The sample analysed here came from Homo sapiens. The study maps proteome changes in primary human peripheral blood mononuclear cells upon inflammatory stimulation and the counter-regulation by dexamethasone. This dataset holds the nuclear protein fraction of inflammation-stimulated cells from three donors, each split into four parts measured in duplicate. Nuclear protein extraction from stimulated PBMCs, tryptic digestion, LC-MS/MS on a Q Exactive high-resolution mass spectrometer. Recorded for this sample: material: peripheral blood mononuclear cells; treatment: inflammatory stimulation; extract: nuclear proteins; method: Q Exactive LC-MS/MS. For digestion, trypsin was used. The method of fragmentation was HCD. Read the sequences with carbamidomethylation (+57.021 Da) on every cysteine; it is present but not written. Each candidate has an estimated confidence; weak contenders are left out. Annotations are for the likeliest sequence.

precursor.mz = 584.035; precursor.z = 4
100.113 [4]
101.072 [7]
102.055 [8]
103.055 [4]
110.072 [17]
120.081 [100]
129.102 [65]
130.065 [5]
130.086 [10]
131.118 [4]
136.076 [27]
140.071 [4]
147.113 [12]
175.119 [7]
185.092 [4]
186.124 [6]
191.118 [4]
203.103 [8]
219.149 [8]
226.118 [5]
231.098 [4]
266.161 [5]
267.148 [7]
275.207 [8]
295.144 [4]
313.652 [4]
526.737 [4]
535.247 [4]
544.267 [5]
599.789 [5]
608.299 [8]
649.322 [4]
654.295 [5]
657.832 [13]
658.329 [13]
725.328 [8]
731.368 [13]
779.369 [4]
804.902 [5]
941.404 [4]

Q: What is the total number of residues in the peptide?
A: The peptide is 19 residues long.

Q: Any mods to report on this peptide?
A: Yes, it carries oxidation on M3.

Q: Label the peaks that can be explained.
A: 101.072 = immonium Q, 102.055 = immonium E, 110.072 = immonium H, 120.081 = immonium F, 129.102 = y1-H2O, 130.086 = y1-NH3, 136.076 = immonium Y, 147.113 = y1, 186.124 = b2, 266.161 = internal HK, 267.148 = internal FF-CO, 275.207 = y2, 295.144 = internal FF, 544.267 = y8²⁺, 599.789 = y9-NH3²⁺, 608.299 = y9²⁺, 649.322 = y10-NH3²⁺, 654.295 = b6, 657.832 = y10²⁺, 658.329 = y10²⁺+i, 725.328 = b7, 731.368 = y11²⁺, 804.902 = y12²⁺

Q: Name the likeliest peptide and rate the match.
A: GKM(+15.99)SAYAFFVQTCREEHKK, 99%